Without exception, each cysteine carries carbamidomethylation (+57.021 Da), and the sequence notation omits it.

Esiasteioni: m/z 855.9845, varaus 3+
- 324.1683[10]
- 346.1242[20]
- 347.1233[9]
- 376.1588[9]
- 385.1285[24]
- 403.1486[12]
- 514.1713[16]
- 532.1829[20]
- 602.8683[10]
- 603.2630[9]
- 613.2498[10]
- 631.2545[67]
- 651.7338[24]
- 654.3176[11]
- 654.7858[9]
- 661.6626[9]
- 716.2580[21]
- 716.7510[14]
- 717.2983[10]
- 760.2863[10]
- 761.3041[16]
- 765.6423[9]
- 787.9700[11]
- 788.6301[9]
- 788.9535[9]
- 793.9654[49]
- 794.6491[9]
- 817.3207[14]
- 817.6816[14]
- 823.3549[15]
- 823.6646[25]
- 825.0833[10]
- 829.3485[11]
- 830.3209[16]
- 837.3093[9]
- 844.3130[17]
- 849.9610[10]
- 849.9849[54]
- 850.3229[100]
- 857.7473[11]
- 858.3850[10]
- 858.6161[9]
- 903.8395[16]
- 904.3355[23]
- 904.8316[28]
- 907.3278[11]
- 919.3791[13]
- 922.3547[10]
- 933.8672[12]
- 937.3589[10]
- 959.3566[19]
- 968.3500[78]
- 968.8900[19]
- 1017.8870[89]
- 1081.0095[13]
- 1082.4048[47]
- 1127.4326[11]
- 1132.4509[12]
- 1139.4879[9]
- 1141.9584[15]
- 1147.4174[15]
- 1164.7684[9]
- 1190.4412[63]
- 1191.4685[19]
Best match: GESEEVEM[Oxidation]EVES[Phospho]DEEDDKQEK
Estimated confidence: 0.90
Mods: oxidation on M8 and phosphorylation on S12 | Intensity explained: 66% | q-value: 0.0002 | Source protein: Splicing factor 3A subunit 1 (SF3A1, Q15459) | Location: 318-338 | Taxon: Homo sapiens | Specificity: one end was not made by the enzyme
Ions assigned:
  324.1683 y5++
  346.1242 internal-ESE
  385.1285 b4-H2O
  403.1486 b4
  514.1713 b5-H2O
  532.1829 b5
  613.2498 b6-H2O
  631.2545 b6
  651.7338 y10++
  716.2580 y11++
  760.2863 b7
  793.9654 y19+++
  830.3209 y13++
  849.9849 p-H2O+++
  850.3229 p-NH3+++
  903.8395 y14++
  904.3355 y14++ iso1
  904.8316 y14++ iso2
  907.3278 b8
  919.3791 y15-H3PO4++
  959.3566 y15-H2O++
  968.3500 y15++
  968.8900 y16-H3PO4++
  1017.8870 y16++
  1082.4048 y17++
  1190.4412 y19++

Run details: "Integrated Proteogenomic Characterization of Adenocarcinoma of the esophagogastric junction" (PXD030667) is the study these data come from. Species sampled: Homo sapiens. Tissue ground in liquid nitrogen, Triton X-100 lysis, TCA precipitation, trypsin digestion; IMAC phosphopeptide enrichment for phosphoproteome; nanoElute nanoLC on 25 cm C18 column, timsTOF Pro in PASEF mode. Proteolytic enzyme: trypsin.